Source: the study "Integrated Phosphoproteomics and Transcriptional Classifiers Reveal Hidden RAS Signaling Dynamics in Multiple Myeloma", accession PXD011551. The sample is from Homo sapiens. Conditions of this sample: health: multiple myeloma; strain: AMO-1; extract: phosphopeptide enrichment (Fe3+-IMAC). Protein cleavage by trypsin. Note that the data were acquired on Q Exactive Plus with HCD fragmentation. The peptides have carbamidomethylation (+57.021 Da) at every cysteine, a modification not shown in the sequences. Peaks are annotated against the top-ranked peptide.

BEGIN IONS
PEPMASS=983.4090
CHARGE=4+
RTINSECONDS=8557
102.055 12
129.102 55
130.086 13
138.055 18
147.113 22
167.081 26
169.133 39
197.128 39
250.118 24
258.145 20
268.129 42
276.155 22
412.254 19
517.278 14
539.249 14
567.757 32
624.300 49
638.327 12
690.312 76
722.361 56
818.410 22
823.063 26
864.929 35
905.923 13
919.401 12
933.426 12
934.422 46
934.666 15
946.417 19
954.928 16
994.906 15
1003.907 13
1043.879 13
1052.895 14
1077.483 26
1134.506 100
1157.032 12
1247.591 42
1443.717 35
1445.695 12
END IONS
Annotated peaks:
* 102.055 = imm E
* 129.102 = y1-H2O
* 130.086 = y1-NH3
* 147.113 = y1
* 169.133 = internal PV-CO
* 197.128 = internal PV
* 258.145 = y2-H2O
* 276.155 = y2
* 412.254 = b4-H3PO4
* 539.249 = y10^2
* 567.757 = y11^2
* 624.300 = y12^2
* 638.327 = b5
* 690.312 = y6
* 722.361 = y14^2
* 818.410 = y7
* 823.063 = y26^3
* 864.929 = y17^2
* 933.426 = y8
* 1052.895 = b20-H3PO4^2
* 1077.483 = y10
* 1134.506 = y11
* 1247.591 = y12
* 1443.717 = y14
Sequence: KTS[Phospho]IKS[Phospho]HMS[Phospho]GS[Phospho]PGPGGSNTAPSTPVIGGSDKPGMEEK
Confidence in the match: 20%
Lower-ranked matches: KTS[Phospho]IKSHMS[Phospho]GS[Phospho]PGPGGS[Phospho]NTAPSTPVIGGSDKPGMEEK (15%); KTS[Phospho]IKS[Phospho]HMSGS[Phospho]PGPGGS[Phospho]NTAPSTPVIGGSDKPGMEEK (15%); KTS[Phospho]IKSHMS[Phospho]GS[Phospho]PGPGGSNT[Phospho]APSTPVIGGSDKPGMEEK (10%); another sequence or form (40%)
The peaks do not settle the modification site.
Measured neutral mass: 3929.607 Da